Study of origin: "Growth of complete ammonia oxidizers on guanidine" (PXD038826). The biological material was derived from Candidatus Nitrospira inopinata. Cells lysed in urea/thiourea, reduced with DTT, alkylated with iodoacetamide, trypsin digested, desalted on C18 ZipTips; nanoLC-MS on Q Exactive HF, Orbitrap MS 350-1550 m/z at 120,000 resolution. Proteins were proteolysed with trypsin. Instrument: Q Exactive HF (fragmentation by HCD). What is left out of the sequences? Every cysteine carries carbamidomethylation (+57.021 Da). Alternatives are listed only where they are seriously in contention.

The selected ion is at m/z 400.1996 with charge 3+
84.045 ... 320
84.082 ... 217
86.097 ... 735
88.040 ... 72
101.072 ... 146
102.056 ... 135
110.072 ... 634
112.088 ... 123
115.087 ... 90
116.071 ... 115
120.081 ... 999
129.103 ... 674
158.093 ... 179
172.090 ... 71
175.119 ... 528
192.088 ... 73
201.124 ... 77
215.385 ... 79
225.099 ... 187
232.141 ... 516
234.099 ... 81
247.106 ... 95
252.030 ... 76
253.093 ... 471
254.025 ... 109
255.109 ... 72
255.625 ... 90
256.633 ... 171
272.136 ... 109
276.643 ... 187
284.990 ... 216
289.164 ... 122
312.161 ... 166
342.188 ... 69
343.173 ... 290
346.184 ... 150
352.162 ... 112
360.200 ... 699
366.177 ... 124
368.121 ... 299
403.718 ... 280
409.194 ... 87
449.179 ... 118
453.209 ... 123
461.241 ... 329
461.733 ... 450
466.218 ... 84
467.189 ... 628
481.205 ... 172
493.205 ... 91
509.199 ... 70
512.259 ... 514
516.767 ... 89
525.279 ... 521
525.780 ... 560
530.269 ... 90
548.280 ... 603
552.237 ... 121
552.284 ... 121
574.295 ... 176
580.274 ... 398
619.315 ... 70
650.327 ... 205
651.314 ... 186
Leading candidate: VDHDLASTQGR
Estimated probability: 99%
Modified residues: none
Formula: C48H79N17O19
Mass error: +2.6 ppm
Backbone bonds with an ion: 7 of 10
Protein match: histidine kinase (NITINOP_0351, A0A0S4KNI2)
Position in protein: 260-270
Labelled peaks: 86.097 imm(L/I); 360.200 y3; 110.072 imm(H); 467.189 b4; 548.280 y5; 175.119 y1; 232.141 y2; 580.274 b5; 84.045 imm(Q-17); 368.121 int(DHD); 343.173 y3-17; 651.314 b6; 158.093 y1-17; 481.205 int(DHDL); 101.072 imm(Q); 366.177 int(HDL); 112.088 imm(R-17); 449.179 b4-18; 352.162 b3; 530.269 y5-18; 234.099 b4^2; 88.040 imm(D); 172.090 y3-17^2; 619.315 y6; 342.188 y3-18